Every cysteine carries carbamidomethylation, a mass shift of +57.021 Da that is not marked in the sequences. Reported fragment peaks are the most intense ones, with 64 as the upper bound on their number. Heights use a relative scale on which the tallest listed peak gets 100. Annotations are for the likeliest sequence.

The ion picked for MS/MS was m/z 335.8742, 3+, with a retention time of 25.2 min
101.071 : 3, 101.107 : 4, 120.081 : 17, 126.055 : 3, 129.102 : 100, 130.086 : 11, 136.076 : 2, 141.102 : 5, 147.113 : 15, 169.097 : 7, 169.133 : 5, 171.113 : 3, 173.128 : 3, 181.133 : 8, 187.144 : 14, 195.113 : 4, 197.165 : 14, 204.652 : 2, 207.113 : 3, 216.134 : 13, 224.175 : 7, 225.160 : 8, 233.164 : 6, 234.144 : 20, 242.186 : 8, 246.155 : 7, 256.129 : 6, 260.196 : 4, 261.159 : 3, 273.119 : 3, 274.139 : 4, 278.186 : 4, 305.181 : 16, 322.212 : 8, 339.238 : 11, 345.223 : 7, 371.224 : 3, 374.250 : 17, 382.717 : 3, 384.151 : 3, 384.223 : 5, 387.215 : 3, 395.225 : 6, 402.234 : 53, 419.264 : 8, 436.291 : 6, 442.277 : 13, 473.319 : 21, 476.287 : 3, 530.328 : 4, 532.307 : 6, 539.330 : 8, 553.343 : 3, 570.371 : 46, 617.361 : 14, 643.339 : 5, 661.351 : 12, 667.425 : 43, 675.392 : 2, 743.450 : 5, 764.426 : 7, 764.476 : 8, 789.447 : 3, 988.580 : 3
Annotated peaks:
101.107	a(1)
120.081	immonium F
129.102	y(1)-H2O
130.086	y(1)-NH3
147.113	y(1)
216.134	y(2)-H2O
224.175	b(2)-H2O
225.160	b(2)-NH3
234.144	y(2)
242.186	b(2)
256.129	internal PAS
305.181	y(3)
382.717	y(7)++
384.223	y(4)-H2O
402.234	y(4)
476.287	b(4)
530.328	y(5)
617.361	y(6)
764.426	y(7)
Proposed sequence: KLFSKPASK [almost certain]
Elemental formula: C47H80N12O12 | Share of listed intensity explained: 47% | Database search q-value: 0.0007 | Protein: Lysine-specific demethylase 3A (KDM3A, Q9Y4C1) | Protein positions: 759-767 | Neutral mass: 1004.601 Da

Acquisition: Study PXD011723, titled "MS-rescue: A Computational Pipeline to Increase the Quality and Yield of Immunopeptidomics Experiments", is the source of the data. Sample organism: Homo sapiens. Data were acquired on peptides that had not been treated with a protease. Instrument used: Orbitrap Fusion Lumos.